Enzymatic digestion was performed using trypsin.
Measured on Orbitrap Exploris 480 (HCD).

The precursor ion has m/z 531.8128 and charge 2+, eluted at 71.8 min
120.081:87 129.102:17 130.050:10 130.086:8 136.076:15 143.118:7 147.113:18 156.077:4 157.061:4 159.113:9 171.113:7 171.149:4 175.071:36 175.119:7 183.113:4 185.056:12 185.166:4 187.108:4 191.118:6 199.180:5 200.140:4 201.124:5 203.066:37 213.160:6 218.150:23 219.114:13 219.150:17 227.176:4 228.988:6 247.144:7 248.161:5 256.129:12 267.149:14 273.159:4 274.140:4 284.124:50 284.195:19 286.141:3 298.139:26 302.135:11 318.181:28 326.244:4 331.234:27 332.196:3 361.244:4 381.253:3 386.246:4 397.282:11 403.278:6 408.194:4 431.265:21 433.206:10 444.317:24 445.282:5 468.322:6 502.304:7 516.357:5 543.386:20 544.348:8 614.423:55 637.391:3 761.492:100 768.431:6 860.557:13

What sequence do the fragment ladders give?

With m/z 531.8128 and charge 2+, the precursor has a neutral mass of 1061.611 Da.

y series from the C-terminal end, starting value H2O + H+ (19.018):
y1 147.113: +128.095 = K
y2 218.150: +71.037 = A
y3 331.234: +113.084 = L/I
y4 444.317: +113.083 = L/I
y5 543.386: +99.069 = V
y6 614.423: +71.037 = A
y7 761.492: +147.069 = F
y8 860.557: +99.065 = V
From: last y ion; to: whole peptide (MH+); difference: 202.06 = perhaps A + M, or D + S (order unknown)

Start at 1.007 (a proton) and follow the b series from the N-terminus:
b2 203.066: +202.059 = perhaps A + M, or D + S (order unknown)
b3 302.135: +99.069 = V

Partial sequence: <202.059>VFAVLLAK. Any L could be I.

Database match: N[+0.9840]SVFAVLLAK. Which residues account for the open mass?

202.059: N[+0.9840]S, 202.059 by calculation
Total: 1061.612 Da calculated, 1061.611 Da from the precursor.

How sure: 98%
Matched peaks: 120.081 = F immonium; 129.102 = y1-H2O; 130.086 = y1-NH3; 143.118 = int(AV-CO); 147.113 = y1; 159.113 = int(SV-CO); 171.113 = int(AV); 175.071 = a2; 185.056 = b2-H2O; 185.166 = int(VL-CO); 187.108 = int(SV); 191.118 = int(FA-CO); 199.180 = int(LL-CO); 200.140 = y2-H2O; 201.124 = y2-NH3; 203.066 = b2; 213.160 = int(VL); 218.150 = y2; 219.114 = int(FA); 219.150 = int(VF-CO); 227.176 = int(LL); 247.144 = int(VF); 274.140 = a3; 284.124 = b3-H2O; 284.195 = int(AVL); 302.135 = b3; 318.181 = int(VFA); 326.244 = int(VLL); 331.234 = y3; 381.253 = y7++; 397.282 = int(AVLL); 431.265 = int(FAVL); 444.317 = y4; 543.386 = y5; 614.423 = y6; 761.492 = y7; 860.557 = y8